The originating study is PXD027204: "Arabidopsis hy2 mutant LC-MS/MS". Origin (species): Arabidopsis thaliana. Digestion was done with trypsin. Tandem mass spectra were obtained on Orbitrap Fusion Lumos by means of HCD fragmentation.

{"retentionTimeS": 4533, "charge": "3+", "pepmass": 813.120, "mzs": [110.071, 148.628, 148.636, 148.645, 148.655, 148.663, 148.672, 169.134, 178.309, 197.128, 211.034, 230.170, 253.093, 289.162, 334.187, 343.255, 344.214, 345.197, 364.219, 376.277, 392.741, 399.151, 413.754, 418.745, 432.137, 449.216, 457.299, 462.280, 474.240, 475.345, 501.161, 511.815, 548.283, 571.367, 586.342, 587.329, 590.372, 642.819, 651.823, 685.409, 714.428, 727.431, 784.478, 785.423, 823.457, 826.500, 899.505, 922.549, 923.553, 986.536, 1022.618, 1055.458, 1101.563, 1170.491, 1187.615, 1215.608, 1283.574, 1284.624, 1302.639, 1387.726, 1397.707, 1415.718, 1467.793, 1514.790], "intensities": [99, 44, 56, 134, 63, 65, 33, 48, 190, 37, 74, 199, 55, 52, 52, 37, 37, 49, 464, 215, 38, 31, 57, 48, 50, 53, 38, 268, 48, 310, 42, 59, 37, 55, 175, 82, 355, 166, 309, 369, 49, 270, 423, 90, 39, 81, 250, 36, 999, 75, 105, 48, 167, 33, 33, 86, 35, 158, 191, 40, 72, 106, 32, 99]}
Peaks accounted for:
* 376.277 = y1
* 475.345 = y2
* 590.372 = y3
* 727.431 = y4
* 364.219 = y4(2+)
* 826.500 = y5
* 413.754 = y5(2+)
* 923.553 = y6
* 462.280 = y6(2+)
* 1022.618 = y7
* 511.815 = y7(2+)
* 344.214 = b1
* 457.299 = b2
* 586.342 = b3
* 685.409 = b4
* 784.478 = b5
* 899.505 = b6
* 986.536 = b7
* 1101.563 = b8
* 1215.608 = b9
* 1302.639 = b10
* 1415.718 = b11
* 1514.790 = b12
* 1284.624 = b10-H2O
* 1397.707 = b11-H2O
* 1187.615 = a9
* 1387.726 = a11
* 169.134 = internal VP-CO
* 197.128 = internal VP
* 253.093 = internal HD
* 334.187 = internal PVH
* 432.137 = internal DSDN
* 449.216 = internal PVHD
* 548.283 = internal PVHDV
* 110.071 = immonium H
* 230.170 = whole tag
Top hit: (tmt)-NLEVVDSDNSLVPVHDVK(tmt)
Assignment confidence: 99%
Chemical formula: C101[13C]8H179N25[15N]2O35; Calculated monoisotopic mass: 2436.3266 Da; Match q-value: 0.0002; Measured neutral mass: 2436.338 Da; Order taken from the database: none